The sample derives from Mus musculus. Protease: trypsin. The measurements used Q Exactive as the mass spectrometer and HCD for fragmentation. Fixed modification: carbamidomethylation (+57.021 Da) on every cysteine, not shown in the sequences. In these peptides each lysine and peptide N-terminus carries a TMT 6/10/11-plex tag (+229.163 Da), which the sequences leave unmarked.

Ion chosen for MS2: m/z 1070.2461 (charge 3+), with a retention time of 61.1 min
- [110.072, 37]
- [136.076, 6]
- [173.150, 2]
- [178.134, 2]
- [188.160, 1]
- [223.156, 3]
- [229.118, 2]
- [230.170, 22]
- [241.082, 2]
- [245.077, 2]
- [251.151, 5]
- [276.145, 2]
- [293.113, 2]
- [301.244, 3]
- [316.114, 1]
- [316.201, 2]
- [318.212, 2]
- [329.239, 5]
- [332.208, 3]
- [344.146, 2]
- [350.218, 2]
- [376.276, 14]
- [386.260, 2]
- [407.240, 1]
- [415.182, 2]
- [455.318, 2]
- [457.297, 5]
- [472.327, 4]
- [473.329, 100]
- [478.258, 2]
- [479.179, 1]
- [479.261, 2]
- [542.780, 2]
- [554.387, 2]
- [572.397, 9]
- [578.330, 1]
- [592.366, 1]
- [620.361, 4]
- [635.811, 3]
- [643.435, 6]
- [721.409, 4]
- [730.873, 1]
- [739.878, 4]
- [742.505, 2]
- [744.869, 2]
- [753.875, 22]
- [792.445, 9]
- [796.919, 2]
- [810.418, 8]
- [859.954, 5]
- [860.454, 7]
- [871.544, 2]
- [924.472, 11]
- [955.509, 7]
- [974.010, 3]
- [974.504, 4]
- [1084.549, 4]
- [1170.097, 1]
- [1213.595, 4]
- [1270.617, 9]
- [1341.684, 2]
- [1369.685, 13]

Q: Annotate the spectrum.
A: {"376.276": "y1 +K", "473.329": "y2 +P", "572.397": "y3 +V", "643.435": "y4 +A", "742.505": "y5 +V", "871.544": "y6 +E", "329.239": "b1 +V", "457.297": "b2 +Q", "620.361": "b3 +Y", "721.409": "b4 +T", "792.445": "b5 +A", "955.509": "b6 +Y", "1084.549": "b7 +E", "1213.595": "b8 +E", "1270.617": "b9 +G", "1369.685": "b10 +V", "753.875": "b11++ +H", "810.418": "b12++ +L", "859.954": "b13++ +V", "924.472": "b14++ +E", "974.010": "b15++ +V", "455.318": "y2-H2O", "554.387": "y3-H2O", "744.869": "b11-H2O++", "301.244": "a1", "592.366": "a3", "1341.684": "a10", "223.156": "internal HL-CO", "229.118": "internal VE", "245.077": "internal DE", "251.151": "internal HL", "293.113": "internal YE", "316.114": "internal EEG", "344.146": "internal DEV", "350.218": "internal VHL", "407.240": "internal GVHL", "415.182": "internal EEGV", "479.179": "internal YEEG", "479.261": "internal HLVE", "110.072": "imm(H)", "136.076": "imm(Y)", "230.170": "cleaved tag", "860.454": "b13++ isotope", "974.504": "b15++ isotope"}

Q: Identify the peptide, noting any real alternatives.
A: VQYTAYEEGVHLVEVLYDEVAVPK (99%)

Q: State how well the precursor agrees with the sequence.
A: Error in ppm: +1.7 (calculated m/z 1070.2443).

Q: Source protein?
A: Filamin-C (Flnc, Q8VHX6), residues 1315 to 1338.

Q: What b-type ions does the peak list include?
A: b1, b2, b3, b4, b5, b6, b7, b8, b9, b10, b11, b12, b13, b14 and b15.

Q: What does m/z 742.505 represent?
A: m/z 742.505 is assigned as y5, that is, the last 5 residues (VAVPK), charge 1+.